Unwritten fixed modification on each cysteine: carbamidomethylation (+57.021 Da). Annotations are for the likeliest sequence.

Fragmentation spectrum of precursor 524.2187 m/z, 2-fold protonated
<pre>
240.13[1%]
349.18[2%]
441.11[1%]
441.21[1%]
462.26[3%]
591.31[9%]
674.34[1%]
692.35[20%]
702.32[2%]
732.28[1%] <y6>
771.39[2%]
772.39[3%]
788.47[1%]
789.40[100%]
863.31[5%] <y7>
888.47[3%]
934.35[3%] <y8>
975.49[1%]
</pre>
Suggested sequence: LAMDDDDRP
Estimated confidence: fairly confident, 85%
Modified residues: none; Theoretical neutral mass: 1046.4339 Da; Precursor mass error: -10.5 ppm; Explained intensity: 6%; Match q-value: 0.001; From protein: PH domain-containing protein (PDIGIT_LOCUS9744, A0A9W4UIK5); Measured neutral mass: 1046.423 Da; Peptide ends: one end was not made by the enzyme; Order not fixed by the main ion series: D4-P9

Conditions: The sample under study is from Periconia digitata. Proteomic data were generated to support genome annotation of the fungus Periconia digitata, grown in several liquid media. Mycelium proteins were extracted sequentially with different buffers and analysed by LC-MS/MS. Digest: trypsin. Acquisition was done on timsTOF Pro.